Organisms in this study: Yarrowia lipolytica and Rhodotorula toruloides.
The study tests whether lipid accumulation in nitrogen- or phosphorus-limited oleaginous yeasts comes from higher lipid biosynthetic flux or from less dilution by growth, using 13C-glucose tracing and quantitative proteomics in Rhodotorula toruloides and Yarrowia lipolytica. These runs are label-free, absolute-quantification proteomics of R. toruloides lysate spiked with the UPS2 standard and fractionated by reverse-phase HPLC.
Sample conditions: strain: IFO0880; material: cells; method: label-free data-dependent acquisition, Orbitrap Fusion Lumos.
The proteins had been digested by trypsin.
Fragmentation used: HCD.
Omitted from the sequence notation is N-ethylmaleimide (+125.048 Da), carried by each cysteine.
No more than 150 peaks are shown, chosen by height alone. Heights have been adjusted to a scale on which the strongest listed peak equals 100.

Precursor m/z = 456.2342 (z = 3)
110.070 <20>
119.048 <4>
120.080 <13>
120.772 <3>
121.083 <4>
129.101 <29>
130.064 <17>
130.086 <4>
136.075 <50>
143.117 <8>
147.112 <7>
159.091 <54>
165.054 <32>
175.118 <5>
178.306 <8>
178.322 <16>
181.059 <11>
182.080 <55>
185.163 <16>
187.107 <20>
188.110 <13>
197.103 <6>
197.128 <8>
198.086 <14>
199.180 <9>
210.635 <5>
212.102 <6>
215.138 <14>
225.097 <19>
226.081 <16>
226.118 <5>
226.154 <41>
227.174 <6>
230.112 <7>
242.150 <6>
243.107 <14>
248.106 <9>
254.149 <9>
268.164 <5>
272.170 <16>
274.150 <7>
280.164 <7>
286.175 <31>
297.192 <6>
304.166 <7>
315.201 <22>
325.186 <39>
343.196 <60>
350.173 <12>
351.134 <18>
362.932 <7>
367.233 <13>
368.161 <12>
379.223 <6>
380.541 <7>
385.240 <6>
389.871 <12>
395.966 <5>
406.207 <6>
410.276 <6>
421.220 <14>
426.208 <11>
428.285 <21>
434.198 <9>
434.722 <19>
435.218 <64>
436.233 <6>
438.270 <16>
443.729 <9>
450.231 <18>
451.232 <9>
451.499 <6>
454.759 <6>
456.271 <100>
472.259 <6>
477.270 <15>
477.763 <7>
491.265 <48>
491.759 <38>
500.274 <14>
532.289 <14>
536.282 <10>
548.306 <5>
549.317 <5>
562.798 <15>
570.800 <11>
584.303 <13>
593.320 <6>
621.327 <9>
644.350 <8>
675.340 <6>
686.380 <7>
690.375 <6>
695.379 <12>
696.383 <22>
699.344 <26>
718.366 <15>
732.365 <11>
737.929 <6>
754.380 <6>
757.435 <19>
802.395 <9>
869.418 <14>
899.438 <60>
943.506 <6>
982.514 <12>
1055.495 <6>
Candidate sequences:
1) QNPKPPSHLWY, probability 99%
Mods: none | Formula: C65H91N17O16 | Monoisotopic mass: 1365.6830 Da | Explained intensity: 38% | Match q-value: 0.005 | From protein: Ribosomal protein S9/S16-domain containing protein (FGENESH: predicted gene_3.396, A0A0K3C8M3) | Residues: 48-58 | Species: Rhodotorula toruloides | Precursor neutral mass: 1365.681 Da | Order not shown by the fragments: Q1-N2, P3-K4, P6-H8
Peak identities:
435.218  b8-NH3++
899.438  y7
182.080  y1
159.091  imm(W)
136.075  imm(Y)
491.265  b9-H2O++
491.759  b9-NH3++
110.070  imm(H)
225.097  b2-H2O
434.722  b8-H2O++
450.231  y7++
226.081  b2-NH3
718.366  int. PPSHLW
562.798  y9++
869.418  b8-NH3
500.274  b9++
532.289  int. PPSHL
243.107  b2
584.303  b10-H2O++
982.514  b9-NH3
368.161  y2
732.365  b7-NH3
802.395  y6
443.729  b8++
644.350  b6-H2O
274.150  b5-H2O++
593.320  b10++
226.118  b4-NH3++